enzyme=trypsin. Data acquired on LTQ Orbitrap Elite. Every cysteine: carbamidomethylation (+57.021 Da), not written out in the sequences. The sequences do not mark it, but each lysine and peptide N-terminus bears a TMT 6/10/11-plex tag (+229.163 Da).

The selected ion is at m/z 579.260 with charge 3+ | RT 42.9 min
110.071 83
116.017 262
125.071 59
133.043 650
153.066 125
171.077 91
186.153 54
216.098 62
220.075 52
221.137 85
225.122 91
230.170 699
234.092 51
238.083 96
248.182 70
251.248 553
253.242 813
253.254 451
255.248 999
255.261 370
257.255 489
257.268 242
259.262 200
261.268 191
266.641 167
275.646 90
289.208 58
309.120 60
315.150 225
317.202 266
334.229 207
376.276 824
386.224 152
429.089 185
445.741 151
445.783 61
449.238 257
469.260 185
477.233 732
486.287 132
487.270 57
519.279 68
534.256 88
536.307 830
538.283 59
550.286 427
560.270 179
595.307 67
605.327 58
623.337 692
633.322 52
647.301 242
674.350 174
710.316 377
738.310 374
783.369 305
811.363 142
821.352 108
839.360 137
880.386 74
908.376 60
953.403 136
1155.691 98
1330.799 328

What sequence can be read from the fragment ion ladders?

The precursor, m/z 579.260 with charge state 3+, has neutral mass 1734.758 Da.

Series: y; read from: C-terminus; start: water plus a proton (19.018):
y1 376.276: +357.258 = K(+229.16)
y2 536.307: +160.031 = C(+57.02)
y3 623.337: +87.030 = S
y4 783.369: +160.032 = C(+57.02)
From the last y ion up to MH+: 952.40 = residues not identified by this step

With a proton (1.007) as the starting point, the b ladder from the N-terminus reads:
b1 317.202: +316.195 = S with the terminal +229.16
b2 477.233: +160.031 = C(+57.02)
b4 738.310: +261.077 = a gap that may be C(+57.02) + T, or M(+15.99) + N (this step gives no order)
b5 839.360: +101.050 = T
b6 953.403: +114.043 = N

What the steps support is SC(261.077 Da)TNCSCK; they leave the rest open.

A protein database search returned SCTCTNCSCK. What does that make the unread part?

TC[Carbamidomethyl] weighs 261.078, for the gap of 261.077.
Whole peptide: calculated 1734.756 Da, measured 1734.758.

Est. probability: 0.99
Peaks accounted for: y2 536.307; y1 376.276; b2 477.233; intact tag 230.170; y3 623.337; imm. C(cam) 133.043; a3 550.286; a4 710.316; b4 738.310; y4 783.369; b1 317.202; a2 449.238; b3-H2O 560.270; a5 811.363; b5 839.360; b6 953.403; b5-H2O 821.352; y5-NH3 880.386; y2-NH3 519.279; a1 289.208; y3-H2O 605.327